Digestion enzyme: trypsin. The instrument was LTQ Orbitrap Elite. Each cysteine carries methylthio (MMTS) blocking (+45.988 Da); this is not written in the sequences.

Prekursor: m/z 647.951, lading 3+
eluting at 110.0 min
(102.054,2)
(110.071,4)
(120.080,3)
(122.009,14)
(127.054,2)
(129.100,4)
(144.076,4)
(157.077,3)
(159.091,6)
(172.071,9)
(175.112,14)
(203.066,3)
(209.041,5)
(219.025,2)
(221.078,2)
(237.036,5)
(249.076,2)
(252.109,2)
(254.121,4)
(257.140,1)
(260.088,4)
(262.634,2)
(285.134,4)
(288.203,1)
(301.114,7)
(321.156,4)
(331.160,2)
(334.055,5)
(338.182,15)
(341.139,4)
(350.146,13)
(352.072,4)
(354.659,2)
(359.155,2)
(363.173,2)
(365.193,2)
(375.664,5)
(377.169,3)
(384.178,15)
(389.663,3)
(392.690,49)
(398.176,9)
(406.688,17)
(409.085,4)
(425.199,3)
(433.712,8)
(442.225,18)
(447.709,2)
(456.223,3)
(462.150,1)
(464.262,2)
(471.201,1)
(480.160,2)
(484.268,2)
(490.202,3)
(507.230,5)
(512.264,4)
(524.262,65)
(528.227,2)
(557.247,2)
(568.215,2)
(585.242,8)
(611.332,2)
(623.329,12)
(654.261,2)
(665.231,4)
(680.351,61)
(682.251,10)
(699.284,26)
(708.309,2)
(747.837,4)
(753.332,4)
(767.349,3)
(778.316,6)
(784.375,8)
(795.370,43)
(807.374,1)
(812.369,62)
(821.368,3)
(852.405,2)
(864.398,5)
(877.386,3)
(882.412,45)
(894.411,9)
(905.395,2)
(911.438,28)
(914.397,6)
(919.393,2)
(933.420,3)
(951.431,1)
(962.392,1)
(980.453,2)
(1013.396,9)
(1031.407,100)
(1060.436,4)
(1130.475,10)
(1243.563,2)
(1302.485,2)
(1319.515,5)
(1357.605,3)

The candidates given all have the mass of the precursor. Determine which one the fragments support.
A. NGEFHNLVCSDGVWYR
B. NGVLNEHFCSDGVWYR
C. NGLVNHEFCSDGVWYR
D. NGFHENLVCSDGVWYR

Selected: A, NGEFHNLVCSDGVWYR.

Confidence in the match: 0.99
Peak labels: imm(E) = 102.054; imm(H) = 110.071; imm(F) = 120.080; a2+ = 144.076; imm(W) = 159.091; b2+ = 172.071; internal SD = 203.066; internal CS-CO = 209.041; internal CS-H2O = 219.025; internal CS = 237.036; internal HN = 252.109; y3-NH3++ = 254.121; internal FH-CO = 257.140; internal SDG = 260.088; y3++ = 262.634; internal FH = 285.134; b3+ = 301.114; y2-NH3+ = 321.156; y2+ = 338.182; b6-H2O++ = 341.139; b6++ = 350.146; internal SDGV = 359.155; internal HNL = 365.193; b7-NH3++ = 398.176; b7++ = 406.688; internal CSDG = 409.085; b8-NH3++ = 447.709; b8++ = 456.223; internal HNLV = 464.262; internal GEFH = 471.201; y3-NH3+ = 507.230; internal FHNL = 512.264; y3+ = 524.262; a5+ = 557.247; b5-NH3+ = 568.215; b5+ = 585.242; y4+ = 623.329; y5+ = 680.351; b6-NH3+ = 682.251; b6+ = 699.284; y12++ = 747.837; a7+ = 784.375; b7+ = 812.369; y13++ = 821.368; y7-H2O+ = 864.398; y7+ = 882.412; b8-NH3+ = 894.411; y15-H2O++ = 905.395; b8+ = 911.438; y15++ = 914.397; y8-H2O+ = 1013.396; y8+ = 1031.407; b9+ = 1060.436; y9+ = 1130.475; y10+ = 1243.563; b12-NH3+ = 1302.485; b12+ = 1319.515; y11+ = 1357.605